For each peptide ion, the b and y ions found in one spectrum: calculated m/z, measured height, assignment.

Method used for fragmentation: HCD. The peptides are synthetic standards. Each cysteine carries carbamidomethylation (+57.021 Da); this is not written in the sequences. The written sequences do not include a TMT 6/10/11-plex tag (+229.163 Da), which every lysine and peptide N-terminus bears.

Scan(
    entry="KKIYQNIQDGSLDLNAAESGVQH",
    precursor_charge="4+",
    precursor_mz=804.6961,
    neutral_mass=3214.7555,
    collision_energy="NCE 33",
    mz=np.array([156.08, 284.14, 383.20, 440.23, 450.30, 472.85, 488.32, 526.01, 527.26, 529.39, 568.70, 587.43, 607.04, 610.92, 626.05, 655.06, 656.30, 674.95, 692.75, 727.34, 731.09, 731.97, 768.79, 788.51, 798.37, 806.80, 830.48, 852.54, 910.06, 912.42, 938.57, 982.08, 1025.50, 1038.62, 1096.14, 1140.53, 1152.68, 1209.70]),
    int=np.array([2800, 1500, 500, 1400, 500, 200, 3201, 2100, 2700, 600, 2600, 200, 5098, 600, 2500, 2900, 2000, 1100, 500, 3401, 10000, 4399, 800, 3201, 2200, 1000, 1700, 2500, 3101, 1801, 1300, 2500, 600, 700, 4900, 600, 600, 300]),
    assignment=["y1+", "y2+", "y3+", "y4+", "b5+++", "b2++", "b6+++", "b7+++", "y5+", "b3++", "b8+++", "b1+", "b9+++", "b4++", "b10+++", "b11+++", "y6+", "b5++", "b12+++", "y7+", "b13+++", "b6++", "b14+++", "b7++", "y8+", "b15+++", "b16+++", "b8++", "b9++", "y9+", "b10++", "b11++", "y10+", "b12++", "b13++", "y11+", "b14++", "b15++"]
)

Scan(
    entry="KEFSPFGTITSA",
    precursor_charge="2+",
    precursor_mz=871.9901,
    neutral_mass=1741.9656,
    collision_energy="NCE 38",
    mz=np.array([177.09, 278.13, 587.43, 597.85, 626.36, 676.88, 716.47, 733.43, 783.95, 827.47, 863.54, 950.57, 1194.69, 1251.71, 1352.76, 1465.85]),
    int=np.array([900, 600, 700, 2900, 6499, 10000, 900, 1899, 900, 100, 900, 1600, 400, 500, 600, 100]),
    assignment=["y2+", "y3+", "b1+", "b6++", "b7++", "b8++", "b2+", "b9++", "b10++", "b11++", "b3+", "b4+", "b6+", "b7+", "b8+", "b9+"]
)

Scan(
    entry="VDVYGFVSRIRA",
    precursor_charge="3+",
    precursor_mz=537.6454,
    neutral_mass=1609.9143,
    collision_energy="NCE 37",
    mz=np.array([246.16, 301.69, 329.24, 351.22, 359.24, 424.76, 444.27, 453.27, 534.80, 543.33, 584.34, 602.37, 626.85, 641.85, 683.39, 701.44, 706.40, 763.42, 905.53, 910.49, 1068.59]),
    int=np.array([400, 300, 2100, 300, 1000, 400, 9902, 400, 500, 10000, 5098, 500, 1300, 1500, 400, 300, 1700, 6699, 200, 1801, 200]),
    assignment=["y2+", "y5++", "b1+", "y6++", "y3+", "y7++", "b2+", "y8++", "y9++", "b3+", "y10++", "y5+", "b9++", "y11++", "b10++", "y6+", "b4+", "b5+", "y8+", "b6+", "y9+"]
)

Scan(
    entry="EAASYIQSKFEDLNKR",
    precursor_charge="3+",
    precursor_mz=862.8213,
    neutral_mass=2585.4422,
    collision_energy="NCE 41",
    mz=np.array([175.12, 266.69, 323.71, 359.21, 380.26, 430.25, 437.77, 501.29, 502.29, 532.38, 588.32, 646.42, 718.91, 751.38, 754.45, 759.50, 792.45, 797.97, 862.00, 864.47, 874.53, 914.48, 918.54, 992.53, 1000.07, 1003.57, 1043.59, 1079.11, 1079.56, 1114.63, 1150.64, 1206.67, 1594.93]),
    int=np.array([6201, 300, 300, 10000, 4099, 6802, 800, 5601, 1100, 1300, 6602, 800, 700, 5098, 500, 7900, 300, 700, 500, 2200, 1801, 1700, 300, 1200, 300, 800, 500, 500, 600, 700, 1100, 1100, 300]),
    assignment=["y1+", "y2++", "y3++", "b1+", "y4++", "b2+", "y5++", "b3+", "y6++", "y2+", "b4+", "y3+", "b9++", "b5+", "y8++", "y4+", "b10++", "y9++", "y10++", "b6+", "y5+", "b12++", "y11++", "b7+", "y12++", "y6+", "y13++", "y14++", "b8+", "y15++", "y7+", "b15++", "y9+"]
)

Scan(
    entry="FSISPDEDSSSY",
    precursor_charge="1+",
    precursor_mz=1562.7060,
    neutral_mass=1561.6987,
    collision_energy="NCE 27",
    mz=np.array([377.24, 464.27, 577.35, 664.39, 876.47, 899.33, 986.36, 1005.51, 1099.44, 1120.54, 1186.47, 1207.57, 1294.60, 1381.63]),
    int=np.array([1500, 1600, 4299, 7798, 6201, 2400, 1899, 2600, 200, 10000, 900, 2000, 2100, 2700]),
    assignment=["b1+", "b2+", "b3+", "b4+", "b6+", "y8+", "y9+", "b7+", "y10+", "b8+", "y11+", "b9+", "b10+", "b11+"]
)

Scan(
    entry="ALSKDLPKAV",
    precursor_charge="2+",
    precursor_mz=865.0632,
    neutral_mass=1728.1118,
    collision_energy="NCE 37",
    mz=np.array([301.21, 414.29, 487.31, 501.32, 543.85, 643.43, 714.96, 756.52, 771.01, 806.52, 858.58, 871.55, 973.61, 1086.69, 1315.83, 1428.92]),
    int=np.array([3000, 1801, 3701, 1100, 700, 8101, 1500, 6699, 4900, 2800, 1000, 1200, 10000, 3501, 900, 900]),
    assignment=["b1+", "b2+", "b5++", "b3+", "b6++", "y4+", "y9++", "y5+", "b8++", "b9++", "b4+", "y6+", "b5+", "b6+", "y8+", "y9+"]
)

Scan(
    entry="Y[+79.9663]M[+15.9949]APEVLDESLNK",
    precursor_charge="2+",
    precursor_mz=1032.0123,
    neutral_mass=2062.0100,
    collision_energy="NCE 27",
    mz=np.array([376.28, 473.20, 490.32, 603.40, 620.24, 690.43, 691.27, 819.48, 917.37, 934.50, 1016.44, 1047.59, 1129.52, 1146.66, 1244.55, 1372.75, 1443.79, 1573.71, 1590.82, 1687.75]),
    int=np.array([5601, 3101, 4199, 1600, 2200, 3701, 7402, 10000, 2300, 2900, 2600, 2900, 1801, 2100, 5200, 3899, 1300, 600, 600, 700]),
    assignment=["y1+", "b1+", "y2+", "y3+", "b2+", "y4+", "b3+", "y5+", "b5+", "y6+", "b6+", "y7+", "b7+", "y8+", "b8+", "y10+", "y11+", "b11+", "y12+", "b12+"]
)

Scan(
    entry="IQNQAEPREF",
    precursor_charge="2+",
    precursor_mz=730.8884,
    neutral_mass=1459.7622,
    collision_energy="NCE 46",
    mz=np.array([166.09, 295.13, 343.25, 451.23, 471.31, 548.28, 585.36, 677.33, 713.41, 748.36, 784.45, 876.42, 913.49, 990.46, 1010.55, 1118.52]),
    int=np.array([700, 100, 5400, 600, 4800, 10000, 4199, 200, 4700, 400, 2200, 400, 1100, 400, 200, 500]),
    assignment=["y1+", "y2+", "b1+", "y3+", "b2+", "y4+", "b3+", "y5+", "b4+", "y6+", "b5+", "y7+", "b6+", "y8+", "b7+", "y9+"]
)

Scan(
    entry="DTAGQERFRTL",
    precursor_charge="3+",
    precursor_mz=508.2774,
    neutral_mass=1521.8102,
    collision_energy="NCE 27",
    mz=np.array([345.20, 346.71, 446.24, 517.28, 536.32, 574.30, 589.82]),
    int=np.array([5000, 10000, 5000, 10000, 5000, 5000, 10000]),
    assignment=["b1+", "y5++", "b2+", "b3+", "y4+", "b4+", "y10++"]
)

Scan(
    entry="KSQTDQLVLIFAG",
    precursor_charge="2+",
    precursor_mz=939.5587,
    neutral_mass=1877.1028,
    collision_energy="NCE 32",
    mz=np.array([294.14, 573.83, 587.43, 630.37, 679.91, 736.45, 792.99, 866.52, 1018.59, 1146.65, 1259.74, 1358.80, 1471.89]),
    int=np.array([200, 2100, 100, 6001, 10000, 8301, 1400, 200, 200, 100, 200, 200, 100]),
    assignment=["y3+", "b6++", "b1+", "b7++", "b8++", "b9++", "b10++", "b11++", "b5+", "b6+", "b7+", "b8+", "b9+"]
)

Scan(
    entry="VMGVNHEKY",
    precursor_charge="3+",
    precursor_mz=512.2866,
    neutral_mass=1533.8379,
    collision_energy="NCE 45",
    mz=np.array([182.08, 329.24, 403.22, 434.24, 460.28, 498.76, 517.30, 539.34, 616.37, 668.38, 730.41, 805.44]),
    int=np.array([500, 6499, 600, 300, 4500, 100, 10000, 5698, 3999, 3000, 4600, 300]),
    assignment=["y1+", "b1+", "y4++", "b6++", "b2+", "b7++", "b3+", "y2+", "b4+", "y3+", "b5+", "y4+"]
)

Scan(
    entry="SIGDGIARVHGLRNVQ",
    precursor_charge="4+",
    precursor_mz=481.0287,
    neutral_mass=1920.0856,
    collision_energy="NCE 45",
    mz=np.array([147.08, 246.14, 317.20, 412.23, 412.57, 430.29, 461.76, 487.31, 500.29, 516.29, 521.31, 549.83, 559.32, 575.33, 602.33, 618.36, 629.37, 631.88, 646.87, 659.36, 660.39, 686.39, 703.41, 717.90, 746.41, 772.44, 823.45, 843.48, 922.52]),
    int=np.array([2400, 300, 10000, 400, 200, 3501, 300, 4299, 1899, 700, 800, 500, 400, 2000, 2400, 400, 600, 600, 500, 2400, 2300, 2800, 300, 500, 500, 500, 1100, 300, 600]),
    assignment=["y1+", "y2+", "b1+", "y7++", "b10+++", "b2+", "y8++", "b3+", "b8++", "y4+", "b13+++", "b9++", "b14+++", "y10++", "b4+", "b10++", "y5+", "y11++", "b11++", "b5+", "y12++", "y6+", "b12++", "y13++", "y14++", "b6+", "y7+", "b7+", "y8+"]
)

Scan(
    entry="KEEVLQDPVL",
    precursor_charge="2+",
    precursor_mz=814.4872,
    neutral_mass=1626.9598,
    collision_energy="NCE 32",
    mz=np.array([231.17, 328.22, 443.25, 529.34, 587.43, 593.37, 650.88, 684.39, 699.41, 716.47, 748.94, 845.51, 944.58, 1057.67, 1185.72, 1300.75]),
    int=np.array([300, 1200, 300, 1300, 300, 1300, 10000, 100, 900, 300, 700, 500, 700, 600, 400, 1200]),
    assignment=["y2+", "y3+", "y4+", "b5++", "b1+", "b6++", "b7++", "y6+", "b8++", "b2+", "b9++", "b3+", "b4+", "b5+", "b6+", "b7+"]
)

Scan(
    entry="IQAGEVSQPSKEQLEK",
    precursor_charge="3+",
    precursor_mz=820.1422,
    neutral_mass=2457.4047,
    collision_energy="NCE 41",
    mz=np.array([343.25, 376.28, 471.31, 505.32, 542.35, 599.37, 616.88, 618.40, 660.40, 708.93, 728.41, 746.46, 772.96, 792.46, 816.47, 827.48, 856.98, 866.01, 875.50, 914.51, 921.01, 959.04, 977.55, 994.56, 1042.57, 1058.59, 1226.66, 1232.76, 1319.79, 1416.85]),
    int=np.array([9399, 6299, 8301, 3501, 3501, 3101, 400, 2500, 300, 3701, 10000, 2300, 300, 400, 900, 3601, 800, 500, 2200, 2700, 800, 300, 300, 300, 3601, 500, 400, 400, 400, 1899]),
    assignment=["b1+", "y1+", "b2+", "y2+", "b3+", "b4+", "y6++", "y3+", "y7++", "y8++", "b5+", "y4+", "y9++", "b11++", "y10++", "b6+", "b12++", "y11++", "y5+", "b7+", "b13++", "y13++", "b14++", "y14++", "b8+", "y15++", "b10+", "y6+", "y7+", "y8+"]
)